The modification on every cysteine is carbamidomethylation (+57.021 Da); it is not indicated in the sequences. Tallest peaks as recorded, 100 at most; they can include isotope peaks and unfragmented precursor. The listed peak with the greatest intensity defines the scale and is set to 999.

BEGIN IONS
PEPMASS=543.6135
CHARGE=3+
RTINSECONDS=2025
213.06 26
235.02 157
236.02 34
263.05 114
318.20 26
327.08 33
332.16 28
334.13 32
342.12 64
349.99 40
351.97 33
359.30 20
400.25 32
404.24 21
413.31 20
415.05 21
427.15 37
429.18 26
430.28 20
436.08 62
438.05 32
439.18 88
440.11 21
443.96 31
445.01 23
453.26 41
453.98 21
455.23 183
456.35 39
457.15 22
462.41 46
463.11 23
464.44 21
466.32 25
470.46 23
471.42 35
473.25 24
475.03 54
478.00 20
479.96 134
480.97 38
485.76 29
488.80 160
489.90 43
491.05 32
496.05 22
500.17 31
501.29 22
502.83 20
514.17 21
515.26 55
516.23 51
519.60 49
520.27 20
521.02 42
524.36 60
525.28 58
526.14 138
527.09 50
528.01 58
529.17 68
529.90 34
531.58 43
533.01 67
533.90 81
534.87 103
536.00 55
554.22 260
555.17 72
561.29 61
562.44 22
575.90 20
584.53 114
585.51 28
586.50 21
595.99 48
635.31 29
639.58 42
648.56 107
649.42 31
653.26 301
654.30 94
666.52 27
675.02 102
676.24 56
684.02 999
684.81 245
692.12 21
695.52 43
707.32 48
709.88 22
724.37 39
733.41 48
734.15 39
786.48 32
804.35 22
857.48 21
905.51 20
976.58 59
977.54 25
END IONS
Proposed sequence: YVAQVDKTAVDTYR [99%]
PTMs: none
Formula: C72H113N19O24
Precursor error: -1.2 ppm
Observed mass: 1627.819 Da
Specificity: one end was not made by the enzyme
Fragment assignments:
| m/z | ion |
|---|---|
| 684.02 | y12 2+ |
| 653.26 | y5 |
| 554.22 | y4 |
| 488.80 | b9 2+ |
| 235.02 | a2 |
| 479.96 | b9-H2O 2+ |
| 584.53 | y10 2+ |
| 263.05 | b2 |
| 648.56 | y11 2+ |
| 534.87 | y9 2+ |
| 675.02 | y12-H2O 2+ |
| 654.30 | y5 isotope |
| 439.18 | y3 |
| 555.17 | y4 isotope |
| 561.29 | b5 |
| 724.37 | y6 |
| 334.13 | b3 |
| 635.31 | y5-H2O |
| 804.35 | b7 |
| 562.44 | b5 isotope |
| 440.11 | y3 isotope |
| 905.51 | b8 |

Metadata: The proteins had been digested by trypsin. Peptides were fragmented with CID and the spectra were recorded on LTQ Orbitrap Elite. MS2 resolution: low (0.5 m/z tolerance).